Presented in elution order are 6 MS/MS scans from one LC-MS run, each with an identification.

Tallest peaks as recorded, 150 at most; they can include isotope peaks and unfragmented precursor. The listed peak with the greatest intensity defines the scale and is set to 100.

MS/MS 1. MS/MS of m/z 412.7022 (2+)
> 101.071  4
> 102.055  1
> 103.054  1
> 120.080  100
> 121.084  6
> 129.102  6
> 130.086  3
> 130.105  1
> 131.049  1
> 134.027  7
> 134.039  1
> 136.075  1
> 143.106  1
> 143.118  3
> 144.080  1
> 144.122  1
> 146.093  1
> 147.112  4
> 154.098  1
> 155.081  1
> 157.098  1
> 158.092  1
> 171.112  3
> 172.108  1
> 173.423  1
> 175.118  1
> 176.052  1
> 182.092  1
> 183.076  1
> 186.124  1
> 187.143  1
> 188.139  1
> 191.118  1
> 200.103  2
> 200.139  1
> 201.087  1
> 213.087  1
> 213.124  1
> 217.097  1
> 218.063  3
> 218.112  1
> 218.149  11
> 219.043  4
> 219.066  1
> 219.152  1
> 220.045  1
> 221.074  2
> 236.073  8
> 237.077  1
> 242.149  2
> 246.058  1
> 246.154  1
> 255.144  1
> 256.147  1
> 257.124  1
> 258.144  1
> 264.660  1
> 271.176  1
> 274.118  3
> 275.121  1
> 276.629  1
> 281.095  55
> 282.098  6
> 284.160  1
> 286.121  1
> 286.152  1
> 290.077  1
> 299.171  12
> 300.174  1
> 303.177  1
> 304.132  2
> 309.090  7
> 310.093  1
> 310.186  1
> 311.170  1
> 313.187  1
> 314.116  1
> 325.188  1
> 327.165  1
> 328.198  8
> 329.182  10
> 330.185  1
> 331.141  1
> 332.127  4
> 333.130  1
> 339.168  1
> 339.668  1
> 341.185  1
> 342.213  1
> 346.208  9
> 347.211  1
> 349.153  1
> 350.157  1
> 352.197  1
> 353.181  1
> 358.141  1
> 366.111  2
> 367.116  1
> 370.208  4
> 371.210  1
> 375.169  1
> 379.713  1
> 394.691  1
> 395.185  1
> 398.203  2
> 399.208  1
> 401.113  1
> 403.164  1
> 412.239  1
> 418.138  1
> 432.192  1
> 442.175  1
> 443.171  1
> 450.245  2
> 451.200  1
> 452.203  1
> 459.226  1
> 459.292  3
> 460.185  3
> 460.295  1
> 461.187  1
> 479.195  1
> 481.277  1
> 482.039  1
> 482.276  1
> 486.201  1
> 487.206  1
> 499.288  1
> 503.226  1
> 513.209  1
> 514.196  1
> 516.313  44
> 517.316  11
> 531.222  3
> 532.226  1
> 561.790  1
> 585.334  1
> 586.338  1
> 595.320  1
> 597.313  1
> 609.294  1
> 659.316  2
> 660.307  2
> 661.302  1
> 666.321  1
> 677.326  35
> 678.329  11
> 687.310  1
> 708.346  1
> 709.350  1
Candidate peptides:
- FC[+58.0055]GIQAK 0.90
Measured neutral mass: 823.390 Da
Ion assignments:
- 147.11: y1 +K
- 218.15: y2 +A
- 346.21: y3 +Q
- 459.29: y4 +I
- 516.31: y5 +G
- 677.33: y6 +C[+58.0055]
- 339.17: y6^2
- 309.09: b2 +FC[+58.0055]
- 366.11: b3 +G
- 479.20: b4 +I
- 129.10: y1-H2O
- 130.09: y1-NH3
- 200.14: y2-H2O
- 328.20: y3-H2O
- 329.18: y3-NH3
- 499.29: y5-NH3
- 660.31: y6-NH3
- 281.10: a2
- 451.20: a4
- 143.12: int GI-CO
- 171.11: int GI
- 172.11: int QA-CO
- 200.10: int QA
- 219.04: int C[+58.0055]G
- 242.15: int IQ
- 299.17: int GIQ
- 313.19: int IQA
- 332.13: int C[+58.0055]GI
- 370.21: int GIQA
- 460.19: int C[+58.0055]GIQ
- 101.07: imm(Q)
- 120.08: imm(F)
- 121.08: imm(F) M+1
- 130.11: y1-H2O M+1
- 144.12: int GI-CO M+1
- 219.15: y2 M+1
- 220.05: int C[+58.0055]G M+1
- 282.10: a2 M+1
- 300.17: int GIQ M+1
- 310.09: b2 M+1
- 330.19: y3-NH3 M+1
- 333.13: int C[+58.0055]GI M+1
- 339.67: y6^2 M+1
- 347.21: y3 M+1
- 367.12: b3 M+1
- 371.21: int GIQA M+1
- 452.20: a4 M+1
- 460.30: y4 M+1
- 461.19: int C[+58.0055]GIQ M+1
- 517.32: y5 M+1
- 678.33: y6 M+1

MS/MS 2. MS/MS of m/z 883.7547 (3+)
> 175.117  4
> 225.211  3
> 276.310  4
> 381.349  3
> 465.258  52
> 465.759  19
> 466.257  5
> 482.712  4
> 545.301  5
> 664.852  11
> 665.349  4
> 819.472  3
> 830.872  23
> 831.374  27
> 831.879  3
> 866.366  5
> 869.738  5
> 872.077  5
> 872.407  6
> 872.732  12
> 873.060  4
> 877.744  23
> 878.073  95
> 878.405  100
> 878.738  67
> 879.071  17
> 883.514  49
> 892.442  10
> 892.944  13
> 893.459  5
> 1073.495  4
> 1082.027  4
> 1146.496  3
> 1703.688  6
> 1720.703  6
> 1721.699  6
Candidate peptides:
- QTQETYDTAPADRQDIRDEAAVR 0.90
Error: -0.1 ppm; Source protein: YqeY-like protein (CLOSTASPAR_03659, C0D319); Measured neutral mass: 2648.242 Da
Ion assignments:
- 175.12: y1 +R
- 545.30: y5
- 465.26: y8^2 +IRD
- 664.85: y11^2 +RQD
- 892.44: y16^2
- 1082.03: y19^2 +TYD
- 866.37: b7
- 1720.70: b15
- 1073.50: y19-NH3^2
- 1703.69: b15-NH3
- 877.74: precursor-H2O^3
- 878.07: precursor-NH3^3
- 465.76: y8^2 M+1
- 466.26: y8^2 M+2
- 665.35: y11^2 M+1
- 878.41: precursor-NH3^3 M+1
- 878.74: precursor-NH3^3 M+2
- 879.07: precursor-NH3^3 M+3
- 892.94: y16^2 M+1
- 1721.70: b15 M+1

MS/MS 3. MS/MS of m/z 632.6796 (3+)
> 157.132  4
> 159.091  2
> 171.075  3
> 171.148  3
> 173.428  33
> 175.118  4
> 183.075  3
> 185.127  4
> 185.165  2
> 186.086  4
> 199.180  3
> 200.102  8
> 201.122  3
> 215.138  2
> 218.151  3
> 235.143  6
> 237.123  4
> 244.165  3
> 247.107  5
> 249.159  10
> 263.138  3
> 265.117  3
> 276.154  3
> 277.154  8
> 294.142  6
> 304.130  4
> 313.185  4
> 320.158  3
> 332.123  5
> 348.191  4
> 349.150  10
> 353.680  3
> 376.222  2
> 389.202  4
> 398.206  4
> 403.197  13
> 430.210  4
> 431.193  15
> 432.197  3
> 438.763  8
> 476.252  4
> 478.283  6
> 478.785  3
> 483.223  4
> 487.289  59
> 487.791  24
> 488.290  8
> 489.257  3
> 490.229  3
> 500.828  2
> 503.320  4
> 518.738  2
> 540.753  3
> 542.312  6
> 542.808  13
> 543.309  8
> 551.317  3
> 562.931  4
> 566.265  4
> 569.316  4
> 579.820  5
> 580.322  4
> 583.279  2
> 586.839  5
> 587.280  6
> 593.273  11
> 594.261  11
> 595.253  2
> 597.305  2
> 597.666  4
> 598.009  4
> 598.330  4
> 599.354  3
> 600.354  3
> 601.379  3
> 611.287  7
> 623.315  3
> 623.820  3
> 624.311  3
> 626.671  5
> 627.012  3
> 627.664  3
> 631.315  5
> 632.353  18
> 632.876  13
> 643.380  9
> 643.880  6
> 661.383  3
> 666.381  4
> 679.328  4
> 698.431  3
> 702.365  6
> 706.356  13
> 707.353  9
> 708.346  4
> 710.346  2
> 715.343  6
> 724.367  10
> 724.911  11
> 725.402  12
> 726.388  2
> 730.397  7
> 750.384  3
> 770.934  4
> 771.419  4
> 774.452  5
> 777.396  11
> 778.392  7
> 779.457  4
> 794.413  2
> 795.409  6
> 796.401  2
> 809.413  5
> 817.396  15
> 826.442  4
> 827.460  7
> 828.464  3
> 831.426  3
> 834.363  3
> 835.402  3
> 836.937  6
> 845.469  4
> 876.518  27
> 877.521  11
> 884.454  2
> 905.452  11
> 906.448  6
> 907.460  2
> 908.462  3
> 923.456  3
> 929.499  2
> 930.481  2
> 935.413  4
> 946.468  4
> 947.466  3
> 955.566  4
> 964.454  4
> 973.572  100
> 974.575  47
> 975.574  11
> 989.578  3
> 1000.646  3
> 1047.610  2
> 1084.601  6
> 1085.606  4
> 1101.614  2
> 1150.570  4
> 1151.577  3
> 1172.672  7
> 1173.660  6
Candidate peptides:
- QGYVYLAQPPLYKVEK 0.99
Error: -1.2 ppm; Measured neutral mass: 1895.017 Da
Ion assignments:
- 276.15: y2 +EK
- 503.32: y4 +KV
- 666.38: y5 +Y
- 779.46: y6 +L
- 876.52: y7 +P
- 438.76: y7^2
- 973.57: y8 +P
- 487.29: y8^2
- 551.32: y9^2 +Q
- 1172.67: y10 +A
- 586.84: y10^2
- 643.38: y11^2 +L
- 724.91: y12^2 +Y
- 774.45: y13^2 +V
- 186.09: b2 +QG
- 349.15: b3 +Y
- 611.29: b5 +VY
- 724.37: b6 +L
- 795.41: b7 +A
- 923.46: b8 +Q
- 955.57: y8-H2O
- 478.28: y8-H2O^2
- 1084.60: y9-NH3
- 542.31: y9-H2O^2
- 542.81: y9-NH3^2
- 332.12: b3-NH3
- 430.21: b4-H2O
- 431.19: b4-NH3
- 593.27: b5-H2O
- 594.26: b5-NH3
- 706.36: b6-H2O
- 777.40: b7-H2O
- 905.45: b8-H2O
- 626.67: precursor-H2O^3
- 157.13: int LA-CO
- 185.13: int LA
- 200.10: int AQ
- 235.14: int YV-CO
- 249.16: int YL-CO
- 263.14: int YV
- 277.15: int YL
- 313.19: int LAQ
- 320.16: int GYV
- 348.19: int YLA
- 376.22: int VYL
- 476.25: int YLAQ
- 483.22: int GYVY
- 599.35: int PPLYK
- 432.20: b4-NH3 M+1
- 478.79: y8-H2O^2 M+1
- 487.79: y8^2 M+1
- 488.29: y8^2 M+2
- 543.31: y9-NH3^2 M+1
- 600.35: int PPLYK M+1
- 643.88: y11^2 M+1
- 778.39: b7-H2O M+1
- 877.52: y7 M+1
- 906.45: b8-H2O M+1
- 974.58: y8 M+1
- 975.57: y8 M+2
- 1085.61: y9-NH3 M+1

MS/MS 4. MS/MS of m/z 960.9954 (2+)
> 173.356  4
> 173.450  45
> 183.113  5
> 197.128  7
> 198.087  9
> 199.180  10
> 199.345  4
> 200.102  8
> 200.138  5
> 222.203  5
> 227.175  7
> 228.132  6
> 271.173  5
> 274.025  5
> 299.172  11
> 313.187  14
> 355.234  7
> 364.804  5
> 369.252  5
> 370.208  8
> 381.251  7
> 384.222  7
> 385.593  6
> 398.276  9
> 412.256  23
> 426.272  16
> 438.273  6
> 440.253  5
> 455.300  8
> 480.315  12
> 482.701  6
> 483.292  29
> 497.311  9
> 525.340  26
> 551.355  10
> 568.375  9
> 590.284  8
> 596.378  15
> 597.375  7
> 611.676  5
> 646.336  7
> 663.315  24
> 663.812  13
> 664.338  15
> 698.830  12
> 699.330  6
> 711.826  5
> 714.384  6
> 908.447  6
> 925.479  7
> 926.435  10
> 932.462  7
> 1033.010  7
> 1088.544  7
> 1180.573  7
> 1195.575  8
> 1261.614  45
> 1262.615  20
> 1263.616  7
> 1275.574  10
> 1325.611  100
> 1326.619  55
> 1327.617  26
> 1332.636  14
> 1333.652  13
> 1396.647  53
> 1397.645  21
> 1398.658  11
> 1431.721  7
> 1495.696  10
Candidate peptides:
- LLAGAVAPSSQFDSALM[Oxidation]AR 0.90
Error: -0.7 ppm; Source protein: NPCBM/NEW2 domain-containing protein (WMQ36_12530, A0ABV1D7U0); Measured neutral mass: 1919.976 Da
Ion assignments:
- 664.34: y6
- 926.44: y8 +FD
- 1325.61: y12
- 663.32: y12^2
- 1396.65: y13 +A
- 698.83: y13^2
- 1495.70: y14 +V
- 227.18: b2 +LL
- 355.23: b4 +AG
- 426.27: b5 +A
- 525.34: b6 +V
- 596.38: b7 +A
- 646.34: y6-H2O
- 1261.61: y12-CH4SO
- 1431.72: y14-CH4SO
- 199.18: a2
- 398.28: a5
- 200.10: int AGA
- 228.13: int GAV
- 299.17: int AGAV
- 313.19: int LAGA
- 663.81: y12^2 M+1
- 699.33: y13^2 M+1
- 1262.62: y12-CH4SO M+1
- 1263.62: y12-CH4SO M+2
- 1326.62: y12 M+1
- 1327.62: y12 M+2
- 1397.65: y13 M+1
- 1398.66: y13 M+2

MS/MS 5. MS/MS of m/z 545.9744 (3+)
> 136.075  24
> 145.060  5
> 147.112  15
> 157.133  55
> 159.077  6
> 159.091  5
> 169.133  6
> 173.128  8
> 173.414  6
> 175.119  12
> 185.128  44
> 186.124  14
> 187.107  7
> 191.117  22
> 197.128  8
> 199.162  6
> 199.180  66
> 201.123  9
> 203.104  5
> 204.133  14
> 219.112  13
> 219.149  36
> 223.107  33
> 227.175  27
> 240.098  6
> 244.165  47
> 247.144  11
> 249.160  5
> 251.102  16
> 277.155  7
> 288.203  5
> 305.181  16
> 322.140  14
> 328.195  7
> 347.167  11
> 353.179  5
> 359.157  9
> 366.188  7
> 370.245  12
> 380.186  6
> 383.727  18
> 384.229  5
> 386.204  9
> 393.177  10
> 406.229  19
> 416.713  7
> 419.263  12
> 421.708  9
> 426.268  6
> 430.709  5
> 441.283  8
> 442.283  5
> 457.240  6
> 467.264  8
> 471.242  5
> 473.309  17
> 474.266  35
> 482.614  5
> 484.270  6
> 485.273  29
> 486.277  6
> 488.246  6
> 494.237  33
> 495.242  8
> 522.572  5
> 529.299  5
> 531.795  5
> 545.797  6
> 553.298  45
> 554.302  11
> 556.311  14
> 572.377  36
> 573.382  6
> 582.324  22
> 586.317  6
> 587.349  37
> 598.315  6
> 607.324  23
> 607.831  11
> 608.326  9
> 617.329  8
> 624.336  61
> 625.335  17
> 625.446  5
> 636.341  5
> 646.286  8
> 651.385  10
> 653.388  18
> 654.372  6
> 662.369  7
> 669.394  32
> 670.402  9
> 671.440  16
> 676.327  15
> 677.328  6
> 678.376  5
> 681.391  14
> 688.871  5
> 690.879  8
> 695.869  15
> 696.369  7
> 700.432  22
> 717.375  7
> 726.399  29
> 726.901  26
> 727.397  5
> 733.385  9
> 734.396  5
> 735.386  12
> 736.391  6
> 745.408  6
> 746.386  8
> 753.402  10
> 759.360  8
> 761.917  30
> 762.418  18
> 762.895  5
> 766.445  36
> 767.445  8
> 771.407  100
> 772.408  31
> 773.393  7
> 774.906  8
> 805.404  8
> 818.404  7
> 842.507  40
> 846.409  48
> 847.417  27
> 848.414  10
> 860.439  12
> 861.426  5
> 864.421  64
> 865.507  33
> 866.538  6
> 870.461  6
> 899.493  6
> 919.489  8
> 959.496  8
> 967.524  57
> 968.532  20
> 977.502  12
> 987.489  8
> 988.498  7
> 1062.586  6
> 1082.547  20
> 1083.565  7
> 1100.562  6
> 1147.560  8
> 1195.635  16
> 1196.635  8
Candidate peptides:
- LAAGKLDPVFAFTTGK 0.99
Error: -1.1 ppm; Measured neutral mass: 1634.901 Da
Ion assignments:
- 147.11: y1 +K
- 204.13: y2 +G
- 305.18: y3 +T
- 406.23: y4 +T
- 553.30: y5 +F
- 277.16: y5^2
- 624.34: y6 +A
- 771.41: y7 +F
- 386.20: y7^2
- 967.52: y9 +PV
- 484.27: y9^2
- 1082.55: y10 +D
- 1195.64: y11 +L
- 598.32: y11^2
- 662.37: y12^2 +K
- 690.88: y13^2 +G
- 726.40: y14^2 +A
- 761.92: y15^2 +A
- 185.13: b2 +LA
- 441.28: b5 +AGK
- 669.39: b7 +LD
- 766.45: b8 +P
- 383.73: b8^2
- 865.51: b9 +V
- 745.41: b15^2
- 186.12: y2-H2O
- 187.11: y2-NH3
- 651.39: b7-H2O
- 157.13: a2
- 328.20: int AAGK
- 370.25: int AGKL
- 384.23: b8^2 M+1
- 442.28: b5 M+1
- 554.30: y5 M+1
- 625.34: y6 M+1
- 670.40: b7 M+1
- 726.90: y14^2 M+1
- 727.40: y14^2 M+2
- 762.42: y15^2 M+1
- 767.45: b8 M+1
- 772.41: y7 M+1
- 968.53: y9 M+1
- 1196.64: y11 M+1

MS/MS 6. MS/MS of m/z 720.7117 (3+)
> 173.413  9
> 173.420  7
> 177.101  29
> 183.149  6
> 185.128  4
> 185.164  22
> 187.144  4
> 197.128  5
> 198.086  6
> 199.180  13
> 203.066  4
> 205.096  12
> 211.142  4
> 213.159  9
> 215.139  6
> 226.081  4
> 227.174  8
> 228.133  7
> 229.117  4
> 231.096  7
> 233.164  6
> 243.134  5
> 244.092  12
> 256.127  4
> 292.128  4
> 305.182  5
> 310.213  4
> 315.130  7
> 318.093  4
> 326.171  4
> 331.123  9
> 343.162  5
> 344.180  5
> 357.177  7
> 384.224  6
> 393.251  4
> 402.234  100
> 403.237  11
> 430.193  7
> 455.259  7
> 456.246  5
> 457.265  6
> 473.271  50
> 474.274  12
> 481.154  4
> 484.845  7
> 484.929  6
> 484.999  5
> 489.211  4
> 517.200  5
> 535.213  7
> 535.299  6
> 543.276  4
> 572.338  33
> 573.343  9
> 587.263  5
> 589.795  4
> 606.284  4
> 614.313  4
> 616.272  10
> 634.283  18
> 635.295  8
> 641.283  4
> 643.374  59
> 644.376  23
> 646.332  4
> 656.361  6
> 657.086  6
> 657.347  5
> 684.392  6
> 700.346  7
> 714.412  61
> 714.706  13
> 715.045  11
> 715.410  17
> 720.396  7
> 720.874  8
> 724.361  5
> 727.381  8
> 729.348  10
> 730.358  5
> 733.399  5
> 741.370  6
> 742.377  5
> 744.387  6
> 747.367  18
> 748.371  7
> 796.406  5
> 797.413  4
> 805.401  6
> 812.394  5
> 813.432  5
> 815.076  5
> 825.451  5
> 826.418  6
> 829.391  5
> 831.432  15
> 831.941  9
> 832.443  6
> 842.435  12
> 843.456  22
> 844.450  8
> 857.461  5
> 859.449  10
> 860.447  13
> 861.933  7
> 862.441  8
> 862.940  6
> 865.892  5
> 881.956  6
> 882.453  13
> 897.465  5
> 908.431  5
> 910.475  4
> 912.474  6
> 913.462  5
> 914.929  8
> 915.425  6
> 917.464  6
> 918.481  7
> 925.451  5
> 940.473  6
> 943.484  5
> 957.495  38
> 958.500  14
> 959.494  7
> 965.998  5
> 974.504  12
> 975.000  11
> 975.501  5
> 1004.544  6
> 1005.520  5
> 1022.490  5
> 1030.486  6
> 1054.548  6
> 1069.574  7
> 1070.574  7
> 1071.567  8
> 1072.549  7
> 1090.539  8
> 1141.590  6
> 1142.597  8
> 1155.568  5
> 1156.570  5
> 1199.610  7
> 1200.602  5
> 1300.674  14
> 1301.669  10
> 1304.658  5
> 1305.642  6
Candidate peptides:
- GFSDGAVLITELNEAAVAPGTK 0.99
Error: +1.0 ppm; Measured neutral mass: 2159.113 Da
Ion assignments:
- 305.18: y3 +GTK
- 402.23: y4 +P
- 473.27: y5 +A
- 572.34: y6 +V
- 643.37: y7 +A
- 714.41: y8 +A
- 843.46: y9 +E
- 957.50: y10 +N
- 1070.57: y11 +L
- 1199.61: y12 +E
- 1300.67: y13 +T
- 205.10: b2 +GF
- 292.13: b3 +S
- 535.21: b6 +DGA
- 634.28: b7 +V
- 747.37: b8 +L
- 860.45: b9 +I
- 1090.54: b11 +TE
- 384.22: y4-H2O
- 455.26: y5-H2O
- 456.25: y5-NH3
- 228.13: y5-H2O^2
- 825.45: y9-H2O
- 826.42: y9-NH3
- 940.47: y10-NH3
- 517.20: b6-H2O
- 616.27: b7-H2O
- 729.35: b8-H2O
- 842.44: b9-H2O
- 943.48: b10-H2O
- 177.10: a2
- 606.28: a7
- 714.71: precursor-H2O^3
- 185.16: int VL-CO
- 187.14: int IT-CO
- 197.13: int IT-H2O
- 199.18: int LI-CO
- 203.07: int SD
- 213.16: int VL
- 215.14: int IT
- 226.08: int NE-H2O
- 227.17: int LI
- 231.10: int TE
- 243.13: int EL
- 244.09: int NE
- 256.13: int PGT
- 315.13: int NEA
- 326.17: int ITE-H2O
- 331.12: int SDGA
- 343.16: int DGAV
- 344.18: int ITE
- 357.18: int ELN
- 457.27: int LITE
- 403.24: y4 M+1
- 474.27: y5 M+1
- 573.34: y6 M+1
- 644.38: y7 M+1
- 715.05: precursor-H2O^3 M+1
- 715.41: y8 M+1
- 730.36: b8-H2O M+1
- 748.37: b8 M+1
- 958.50: y10 M+1
- 1301.67: y13 M+1

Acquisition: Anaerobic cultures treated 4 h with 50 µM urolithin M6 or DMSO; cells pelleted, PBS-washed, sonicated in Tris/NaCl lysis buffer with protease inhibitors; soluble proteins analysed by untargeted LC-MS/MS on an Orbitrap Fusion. Sample details: material: cell lysate; treatment: vehicle (DMSO); time: 4 h. Enzyme: trypsin. The instrument used was Orbitrap Fusion.